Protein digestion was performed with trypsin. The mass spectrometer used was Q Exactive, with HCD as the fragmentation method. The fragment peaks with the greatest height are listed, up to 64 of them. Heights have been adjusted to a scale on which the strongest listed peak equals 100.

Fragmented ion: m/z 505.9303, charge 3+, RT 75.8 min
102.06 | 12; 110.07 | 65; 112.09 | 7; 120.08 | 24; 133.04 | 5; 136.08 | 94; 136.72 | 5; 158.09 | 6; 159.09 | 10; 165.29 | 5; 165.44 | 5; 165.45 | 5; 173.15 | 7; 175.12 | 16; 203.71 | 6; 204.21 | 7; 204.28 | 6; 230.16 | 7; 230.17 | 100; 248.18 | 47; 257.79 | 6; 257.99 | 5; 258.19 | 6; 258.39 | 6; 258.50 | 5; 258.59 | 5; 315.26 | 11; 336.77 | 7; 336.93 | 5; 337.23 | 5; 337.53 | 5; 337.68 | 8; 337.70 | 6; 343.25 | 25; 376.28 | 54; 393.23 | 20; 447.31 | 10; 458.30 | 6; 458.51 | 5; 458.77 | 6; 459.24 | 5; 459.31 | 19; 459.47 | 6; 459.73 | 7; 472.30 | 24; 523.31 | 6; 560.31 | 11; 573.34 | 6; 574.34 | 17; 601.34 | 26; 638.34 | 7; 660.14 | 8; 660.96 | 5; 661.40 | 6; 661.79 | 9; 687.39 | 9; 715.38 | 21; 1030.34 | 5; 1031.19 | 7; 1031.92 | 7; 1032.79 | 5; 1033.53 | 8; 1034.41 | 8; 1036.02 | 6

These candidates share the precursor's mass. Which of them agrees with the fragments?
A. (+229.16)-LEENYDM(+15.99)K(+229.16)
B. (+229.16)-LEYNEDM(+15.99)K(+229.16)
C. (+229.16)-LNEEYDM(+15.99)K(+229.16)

Candidate A. How many b and y ions does each candidate match? 7 for A, 5 for B and 5 for C.

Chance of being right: 0.99
Explained peaks: 376.28 y1, 523.31 y2, 638.34 y3, 343.25 b1, 472.30 b2, 601.34 b3, 715.38 b4, 459.31 y2-CH4SO, 574.34 y3-CH4SO, 315.26 a1, 573.34 a3, 687.39 a4, 102.06 immonium E, 136.08 immonium Y, 230.17 intact tag